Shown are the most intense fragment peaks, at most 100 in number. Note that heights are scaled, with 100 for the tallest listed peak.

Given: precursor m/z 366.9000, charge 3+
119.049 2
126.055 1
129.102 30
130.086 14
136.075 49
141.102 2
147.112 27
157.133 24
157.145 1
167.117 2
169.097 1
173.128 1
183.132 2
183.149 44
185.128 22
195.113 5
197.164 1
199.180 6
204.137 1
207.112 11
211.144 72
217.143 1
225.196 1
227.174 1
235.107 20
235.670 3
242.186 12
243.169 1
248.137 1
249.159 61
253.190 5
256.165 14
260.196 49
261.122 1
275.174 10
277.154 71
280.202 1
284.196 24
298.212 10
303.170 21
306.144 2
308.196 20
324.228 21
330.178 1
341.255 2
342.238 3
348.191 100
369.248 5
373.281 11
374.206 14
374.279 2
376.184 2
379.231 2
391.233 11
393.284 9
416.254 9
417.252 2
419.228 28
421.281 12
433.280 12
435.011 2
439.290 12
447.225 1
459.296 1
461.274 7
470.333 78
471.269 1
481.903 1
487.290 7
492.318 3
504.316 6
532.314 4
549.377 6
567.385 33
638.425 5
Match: YLAIAPPIIK [secure]
Mods: none
Chemical formula: C55H91N11O12
Monoisotopic mass: 1097.6849 Da
Precursor mass error: -6.1 ppm
Share of listed intensity explained: 81%
Order taken from the database: Y1-L2
Annotated peaks: {"147.112": "y1", "260.196": "y2", "373.281": "y3", "470.333": "y4", "235.670": "y4(2+)", "567.385": "y5", "284.196": "y5(2+)", "638.425": "y6", "277.154": "b2", "348.191": "b3", "461.274": "b4", "532.314": "b5", "129.102": "y1-H2O", "130.086": "y1-NH3", "242.186": "y2-H2O", "243.169": "y2-NH3", "330.178": "b3-H2O", "249.159": "a2", "433.280": "a4", "504.316": "a5", "141.102": "int AP-CO", "157.133": "int LA-CO", "167.117": "int PP-CO", "169.097": "int AP", "183.149": "int PI-CO", "185.128": "int LA", "195.113": "int PP", "199.180": "int II-CO", "211.144": "int PI", "227.174": "int II", "256.165": "int AIA", "298.212": "int LAI", "308.196": "int PPI", "324.228": "int PII", "369.248": "int LAIA", "379.231": "int IAPP", "421.281": "int PPII", "136.075": "immonium Y"}

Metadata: The material is from Homo sapiens. For digestion, trypsin was used. Fragmentation type: HCD.